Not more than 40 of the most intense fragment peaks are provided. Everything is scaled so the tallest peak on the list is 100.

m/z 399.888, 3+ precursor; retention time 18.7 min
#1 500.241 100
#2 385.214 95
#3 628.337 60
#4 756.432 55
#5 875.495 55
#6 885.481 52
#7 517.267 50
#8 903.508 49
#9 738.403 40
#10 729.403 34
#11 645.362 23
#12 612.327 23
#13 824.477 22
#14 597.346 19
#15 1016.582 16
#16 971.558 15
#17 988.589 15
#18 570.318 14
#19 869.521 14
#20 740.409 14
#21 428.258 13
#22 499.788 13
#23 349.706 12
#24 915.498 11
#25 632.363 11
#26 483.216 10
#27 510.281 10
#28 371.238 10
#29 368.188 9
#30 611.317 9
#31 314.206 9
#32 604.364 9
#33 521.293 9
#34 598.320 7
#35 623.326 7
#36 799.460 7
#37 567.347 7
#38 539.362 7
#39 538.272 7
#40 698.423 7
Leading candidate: RLDDKKFLY
Probability correct: 0.99
Lower-ranked matches: n/a
Mods: none
Molecular formula: C56H88N14O15
Calculated monoisotopic mass: 1196.6554 Da
Intensity explained: 65%
Cleavages seen: 7 of 8
Precursor neutral mass: 1196.642 Da
Order taken from the database: L2-D3
Annotation: 500.241 [b4+] | 385.214 [b3+] | 628.337 [b5+] | 756.432 [b6+] | 875.495 [a7+] | 885.481 [b7-H2O+] | 903.508 [b7+] | 738.403 [b6-H2O+] | 1016.582 [b8+] | 988.589 [a8+] | 570.318 [y4+] | 499.788 [b8-H2O++] | 349.706 [y5++] | 483.216 [b4-NH3+] | 368.188 [b3-NH3+] | 611.317 [b5-NH3+] | 521.293 [y8++] | 698.423 [y5+]

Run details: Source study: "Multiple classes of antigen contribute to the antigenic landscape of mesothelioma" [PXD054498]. This one is from Homo sapiens. Recorded for this sample: material: pleural effusion cells; clinical group: epithelioid malignant pleural mesothelioma; extract: HLA class I peptides (W6/32 immunoprecipitation). There was no protease digestion in this experiment. The data come from Bruker Daltonics timsTOF series.